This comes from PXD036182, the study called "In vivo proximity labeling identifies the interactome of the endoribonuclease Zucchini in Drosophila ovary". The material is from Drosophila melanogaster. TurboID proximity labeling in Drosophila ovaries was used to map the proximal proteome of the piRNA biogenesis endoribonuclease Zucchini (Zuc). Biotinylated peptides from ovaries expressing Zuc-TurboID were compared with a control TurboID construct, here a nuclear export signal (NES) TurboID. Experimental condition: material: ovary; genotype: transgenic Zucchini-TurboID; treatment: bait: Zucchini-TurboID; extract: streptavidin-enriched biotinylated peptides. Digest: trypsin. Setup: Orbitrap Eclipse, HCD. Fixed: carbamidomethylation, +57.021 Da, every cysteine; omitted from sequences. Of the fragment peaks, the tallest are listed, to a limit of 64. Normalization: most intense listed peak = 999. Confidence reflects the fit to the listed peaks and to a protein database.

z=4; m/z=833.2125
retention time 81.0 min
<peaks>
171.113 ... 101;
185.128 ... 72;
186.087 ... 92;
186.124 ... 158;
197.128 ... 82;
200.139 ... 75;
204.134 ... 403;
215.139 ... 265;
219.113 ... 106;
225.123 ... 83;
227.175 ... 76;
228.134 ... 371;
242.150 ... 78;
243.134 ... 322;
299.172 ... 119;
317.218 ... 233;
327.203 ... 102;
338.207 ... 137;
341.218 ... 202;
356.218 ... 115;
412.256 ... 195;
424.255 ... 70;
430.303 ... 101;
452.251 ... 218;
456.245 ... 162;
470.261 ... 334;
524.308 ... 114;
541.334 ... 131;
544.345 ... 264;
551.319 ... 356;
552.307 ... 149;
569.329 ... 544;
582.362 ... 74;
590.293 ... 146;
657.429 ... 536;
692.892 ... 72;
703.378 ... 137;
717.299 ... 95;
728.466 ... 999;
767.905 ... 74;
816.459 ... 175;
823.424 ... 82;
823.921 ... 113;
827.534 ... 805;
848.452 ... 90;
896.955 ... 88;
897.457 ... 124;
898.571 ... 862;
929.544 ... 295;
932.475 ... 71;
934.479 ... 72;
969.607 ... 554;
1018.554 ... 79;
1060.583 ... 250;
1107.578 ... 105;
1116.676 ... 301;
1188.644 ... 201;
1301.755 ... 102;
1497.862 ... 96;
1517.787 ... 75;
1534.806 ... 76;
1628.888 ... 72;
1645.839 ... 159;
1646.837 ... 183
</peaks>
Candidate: ELLNVPSNYKILLMQGGGTGQFAAVALNLIGK (almost certain)
Formula: C151H249N39O43S
Calculated mass: 3328.8217 Da
Share of listed intensity explained: 79%
Bonds covered: 17 of 31
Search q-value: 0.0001
Precursor neutral mass: 3328.821 Da
Order taken from the database: E1-L2, P6-L12, M14-T19, G20-Q21, G31-K32
Explained peaks: 204.134 y2, 317.218 y3, 430.303 y4, 544.345 y5, 657.429 y6, 728.466 y7, 827.534 y8, 898.571 y9, 969.607 y10, 1116.676 y11, 1301.755 y13, 243.134 b2, 356.218 b3, 470.261 b4, 569.329 b5, 692.892 b12++, 1497.862 b13, 1107.578 b21++, 186.124 y2-H2O, 225.123 b2-H2O, 338.207 b3-H2O, 452.251 b4-H2O, 551.319 b5-H2O, 552.307 b5-NH3, 215.139 a2, 541.334 a5, 171.113 internal AV, 185.128 internal AL, 186.087 internal QG, 197.128 internal VP, 200.139 internal LN-CO, 219.113 internal FA, 227.175 internal LL, 228.134 internal LN, 242.150 internal AAV, 299.172 internal ALN, 327.203 internal LNV, 341.218 internal LLN, 412.256 internal ALNL, 424.255 internal LNVP, 590.293 internal PSNYK, 703.378 internal PSNYKI